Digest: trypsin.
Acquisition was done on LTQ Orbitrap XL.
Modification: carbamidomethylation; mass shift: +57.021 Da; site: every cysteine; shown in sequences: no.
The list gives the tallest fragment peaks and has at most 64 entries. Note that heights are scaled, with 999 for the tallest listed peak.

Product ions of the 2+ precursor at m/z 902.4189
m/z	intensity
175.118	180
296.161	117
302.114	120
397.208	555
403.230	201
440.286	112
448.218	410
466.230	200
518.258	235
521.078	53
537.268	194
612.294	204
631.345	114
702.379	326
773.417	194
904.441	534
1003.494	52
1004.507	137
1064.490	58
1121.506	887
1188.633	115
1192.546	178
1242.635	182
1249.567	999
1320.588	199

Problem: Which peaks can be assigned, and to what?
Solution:
175.118: y1
403.230: y3
518.258: y4
631.345: y5
702.379: y6
773.417: y7
1064.490: y9
1121.506: y10
1192.546: y11
1249.567: y12
1320.588: y13
296.161: b3
397.208: b4
612.294: b7
466.230: b5-H2O
537.268: b6-H2O

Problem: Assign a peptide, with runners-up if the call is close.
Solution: (pyro)-QAITSAGAGCMAALDVER
Assignment confidence: confident, 99%

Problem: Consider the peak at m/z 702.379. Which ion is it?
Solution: It is y6 at m/z 702.379: the last 6 residues (ALDVER), charge 1+.